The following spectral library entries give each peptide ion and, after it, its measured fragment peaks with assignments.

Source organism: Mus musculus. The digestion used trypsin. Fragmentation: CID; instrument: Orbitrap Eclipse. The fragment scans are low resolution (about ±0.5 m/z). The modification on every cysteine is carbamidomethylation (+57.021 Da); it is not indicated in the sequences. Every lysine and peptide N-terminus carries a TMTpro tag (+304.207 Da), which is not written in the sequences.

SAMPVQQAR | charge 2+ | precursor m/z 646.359
229.02,3 y2-NH3
233.30,4
246.10,2 y2
305.31,5
325.23,3
339.24,3
340.21,2
346.27,6
357.16,3 y3-NH3
374.30,9 y3
392.26,19 b1
451.35,3
459.59,3
463.17,16 b2
485.22,2 y4-NH3
502.15,3 y4
523.46,5
524.15,4
566.26,7 a3
567.73,2
594.19,63 b3
594.88,4
611.47,3
622.51,2
624.08,3
625.45,4
631.53,2
637.44,15 precursor-H2O 2+
638.84,4
698.28,33 y6
698.99,15
700.02,2
762.78,3
764.44,9
790.40,23 b5
829.35,21 y7
900.33,24 y8
901.32,4
918.39,20 b6
987.46,11
1046.47,7 b7
1047.22,4
1059.51,8
1060.36,3
1062.48,13
1113.58,8
1116.55,2
1117.64,14 b8
1118.64,4 b8 isotope
1119.55,7
1130.58,52
1131.60,100
1132.62,35
1133.55,26
1134.66,31
1135.62,39
1136.55,76
1137.49,63
1138.42,7
1159.65,4
1160.60,2
1161.50,7
1163.59,3
1165.50,7
Certainty: confident

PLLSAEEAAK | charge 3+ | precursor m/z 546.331
259.16,2
304.37,2
305.04,1
330.14,2
384.83,4 b5-H2O 2+
388.25,5
393.62,1
417.42,3 y5-H2O 2+
426.26,1
433.32,2 y1-H2O
443.88,1
450.23,2
451.34,47 y1
452.40,8 y1 isotope
458.36,16 b6 2+
488.30,1
504.34,3 y2-H2O
510.61,1
515.52,2
518.20,4
521.23,3
522.67,67 b7 2+ or y2
537.85,1
558.40,56 b8 2+
559.86,1
564.70,2
593.93,100 b9 2+
595.90,1
602.21,1
628.41,5 b3
629.48,1 b3 isotope
675.02,1
697.49,1
715.48,2 b4
722.30,1
786.37,3 b5
787.68,2
788.29,1
915.44,1
Certainty: confident

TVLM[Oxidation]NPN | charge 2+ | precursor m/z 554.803
212.14,1
213.17,3 y2-NH3
230.20,36 y2
231.10,2
326.19,4 y3-H2O
327.19,2
344.16,14 y3
383.31,2
406.21,2 b1
431.82,1
440.18,7
451.24,3
452.24,2
462.94,1
474.76,1
480.46,1
488.75,10
489.45,1
491.13,7 y4
505.28,5 b2
509.10,1
514.36,2
522.72,6
523.33,1
532.02,4
532.79,1
534.92,1
536.78,2
537.78,1
538.61,2
541.61,3
542.96,4
544.76,3
546.27,100 precursor-H2O 2+
547.38,2
577.64,1
580.38,1
581.18,1
604.43,9 y5
617.51,1
618.34,8 b3
651.40,1
703.04,1
765.45,20 b4
862.35,3 b5-NH3
879.56,80 b5
881.29,2
Certainty: confident